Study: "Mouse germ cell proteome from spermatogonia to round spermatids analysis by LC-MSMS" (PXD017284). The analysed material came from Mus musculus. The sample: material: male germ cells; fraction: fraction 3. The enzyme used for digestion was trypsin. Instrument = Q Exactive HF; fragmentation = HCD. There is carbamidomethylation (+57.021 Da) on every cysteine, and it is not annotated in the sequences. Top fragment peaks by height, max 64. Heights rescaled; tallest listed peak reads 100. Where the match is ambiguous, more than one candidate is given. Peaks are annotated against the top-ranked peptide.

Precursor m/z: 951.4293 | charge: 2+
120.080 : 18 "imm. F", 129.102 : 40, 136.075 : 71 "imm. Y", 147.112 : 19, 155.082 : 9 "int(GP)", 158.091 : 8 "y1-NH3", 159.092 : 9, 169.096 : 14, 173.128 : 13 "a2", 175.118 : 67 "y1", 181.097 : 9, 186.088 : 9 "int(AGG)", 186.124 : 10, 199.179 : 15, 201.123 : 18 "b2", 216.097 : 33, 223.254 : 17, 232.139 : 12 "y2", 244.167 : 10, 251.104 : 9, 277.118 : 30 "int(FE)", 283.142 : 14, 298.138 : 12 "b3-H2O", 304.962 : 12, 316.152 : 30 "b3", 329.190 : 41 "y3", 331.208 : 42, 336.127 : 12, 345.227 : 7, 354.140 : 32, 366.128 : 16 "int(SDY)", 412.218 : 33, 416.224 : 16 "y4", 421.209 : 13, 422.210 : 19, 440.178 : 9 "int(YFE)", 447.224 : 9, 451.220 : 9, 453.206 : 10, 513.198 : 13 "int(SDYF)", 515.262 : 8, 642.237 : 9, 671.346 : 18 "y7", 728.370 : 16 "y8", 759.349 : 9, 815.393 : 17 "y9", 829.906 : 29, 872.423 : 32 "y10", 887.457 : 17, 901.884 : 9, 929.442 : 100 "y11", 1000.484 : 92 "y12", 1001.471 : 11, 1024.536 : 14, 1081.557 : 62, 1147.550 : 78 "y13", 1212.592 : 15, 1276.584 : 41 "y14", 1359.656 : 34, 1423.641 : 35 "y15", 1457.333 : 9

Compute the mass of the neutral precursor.
M = (m/z − 1.00728) × 2 = 1900.844 Da.

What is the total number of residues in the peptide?
19 residues.

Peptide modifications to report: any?
None to report.

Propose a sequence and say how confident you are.
ISDYFEFAGGSGPGTSPGR (firm, 99%)